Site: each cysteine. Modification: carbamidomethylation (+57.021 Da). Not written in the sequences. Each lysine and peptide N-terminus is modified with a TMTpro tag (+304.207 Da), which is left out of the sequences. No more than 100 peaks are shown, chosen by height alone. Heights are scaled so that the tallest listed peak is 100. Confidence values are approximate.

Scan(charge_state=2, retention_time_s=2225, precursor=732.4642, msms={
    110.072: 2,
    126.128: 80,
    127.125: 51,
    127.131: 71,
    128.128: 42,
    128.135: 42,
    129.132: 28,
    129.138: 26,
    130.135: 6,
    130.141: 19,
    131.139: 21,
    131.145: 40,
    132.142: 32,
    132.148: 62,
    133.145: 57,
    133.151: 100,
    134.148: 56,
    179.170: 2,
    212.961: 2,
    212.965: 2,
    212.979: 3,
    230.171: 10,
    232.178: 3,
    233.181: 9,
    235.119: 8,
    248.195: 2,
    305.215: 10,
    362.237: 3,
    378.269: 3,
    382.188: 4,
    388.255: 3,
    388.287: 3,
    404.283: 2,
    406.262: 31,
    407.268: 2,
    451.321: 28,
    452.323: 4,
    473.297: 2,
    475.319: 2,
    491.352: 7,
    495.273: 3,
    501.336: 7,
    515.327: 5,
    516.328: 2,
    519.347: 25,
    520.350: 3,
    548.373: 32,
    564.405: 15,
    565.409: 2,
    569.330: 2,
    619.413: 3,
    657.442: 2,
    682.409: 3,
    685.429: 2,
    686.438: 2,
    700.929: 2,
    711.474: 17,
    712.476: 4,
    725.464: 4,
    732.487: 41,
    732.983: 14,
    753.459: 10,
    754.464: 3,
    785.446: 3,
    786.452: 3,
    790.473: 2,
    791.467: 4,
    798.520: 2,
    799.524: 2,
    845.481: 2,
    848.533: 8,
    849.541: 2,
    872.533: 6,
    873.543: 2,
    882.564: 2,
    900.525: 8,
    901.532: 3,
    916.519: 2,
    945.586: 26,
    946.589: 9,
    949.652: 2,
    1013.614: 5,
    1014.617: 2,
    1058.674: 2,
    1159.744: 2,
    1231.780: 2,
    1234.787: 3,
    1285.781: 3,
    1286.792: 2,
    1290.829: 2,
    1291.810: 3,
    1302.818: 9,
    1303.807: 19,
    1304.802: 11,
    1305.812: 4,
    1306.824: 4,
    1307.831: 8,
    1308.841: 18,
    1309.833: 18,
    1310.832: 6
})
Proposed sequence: TLPHFIK
How sure: firm, 99%
Lower-ranked matches: none
Modifications: only the fixed ones | Theoretical neutral mass: 1462.9157 Da | Share of listed intensity explained: 77% | Bond coverage: 6 of 6 | Taxon: Homo sapiens | Measured neutral mass: 1462.914 Da | Order taken from the database: none
Assigned peaks: H immonium 110.072; reporter ion 126.128; reporter ion 127.125; reporter ion 127.131; reporter ion 128.128; reporter ion 128.135; reporter ion 129.132; reporter ion 129.138; reporter ion 130.135; reporter ion 130.141; reporter ion 131.139; reporter ion 131.145; reporter ion 132.142; reporter ion 132.148; reporter ion 133.145; reporter ion 133.151; reporter ion 134.148; internal-PH 235.119; intact tag 305.215; a1 378.269; internal-PHF 382.188; b1 406.262; b1 iso1 407.268; y1 451.321; y1 iso1 452.323; y5²⁺ 473.297; a2 491.352; internal-LPHF 495.273; b2-H2O 501.336; b2 519.347; b2 iso1 520.350; y2 564.405; y2 iso1 565.409; y3 711.474; y3 iso1 712.476; a4 725.464; b4 753.459; b4 iso1 754.464; y4 848.533; y4 iso1 849.541; a5 872.533; a5 iso1 873.543; b5 900.525; b5 iso1 901.532; y5 945.586; y5 iso1 946.589; b6 1013.614; b6 iso1 1014.617; y6 1058.674

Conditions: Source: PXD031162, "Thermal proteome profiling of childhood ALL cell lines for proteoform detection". Organism: Homo sapiens. Sample details: material: cells; health: childhood B cell precursor acute lymphoblastic leukemia; extract: soluble protein after heat treatment; fraction: 56. Cleaved with trypsin. The instrument was Q Exactive HF, and the fragmentation method was HCD.